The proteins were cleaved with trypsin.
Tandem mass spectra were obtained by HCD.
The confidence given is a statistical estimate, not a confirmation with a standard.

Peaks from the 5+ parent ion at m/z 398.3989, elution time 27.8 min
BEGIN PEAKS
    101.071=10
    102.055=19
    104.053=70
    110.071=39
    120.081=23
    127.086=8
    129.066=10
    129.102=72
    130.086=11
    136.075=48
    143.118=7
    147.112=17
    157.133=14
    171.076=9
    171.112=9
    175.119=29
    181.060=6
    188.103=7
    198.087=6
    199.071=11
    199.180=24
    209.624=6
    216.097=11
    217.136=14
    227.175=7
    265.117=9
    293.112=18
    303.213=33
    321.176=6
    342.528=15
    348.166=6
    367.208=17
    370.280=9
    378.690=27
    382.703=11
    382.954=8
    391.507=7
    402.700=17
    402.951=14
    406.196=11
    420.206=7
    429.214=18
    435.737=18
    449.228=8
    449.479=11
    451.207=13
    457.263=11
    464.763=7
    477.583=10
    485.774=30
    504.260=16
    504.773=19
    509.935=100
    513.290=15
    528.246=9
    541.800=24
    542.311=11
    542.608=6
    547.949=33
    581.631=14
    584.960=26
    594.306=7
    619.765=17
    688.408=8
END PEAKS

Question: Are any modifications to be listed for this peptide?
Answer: No, there is none to report.

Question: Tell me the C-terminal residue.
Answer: Arginine [R].

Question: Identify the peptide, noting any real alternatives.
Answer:
* MNTNPSRGPYHFRAPSR - almost certain, 99%

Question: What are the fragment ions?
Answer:
M immonium 104.053
H immonium 110.071
F immonium 120.081
Y immonium 136.075
y1 175.119
y6++ 367.208
y7++ 435.737
y12+++ 477.583
y13+++ 509.935
y14+++ 547.949
y15+++ 581.631
y10++ 594.306
b11-NH3++ 619.765

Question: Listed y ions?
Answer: y1, y6, y7, y10, y12, y13, y14 and y15.

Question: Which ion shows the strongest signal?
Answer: The ion y13+++ accounts for m/z 509.935: the last 13 residues (PSRGPYHFRAPSR), charge 3+.

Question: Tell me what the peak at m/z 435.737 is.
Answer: m/z 435.737 corresponds to y7++, i.e. the last 7 residues (HFRAPSR), charge 2+.

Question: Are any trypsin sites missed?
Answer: Yes; the enzyme missed 2, after R7 and R13.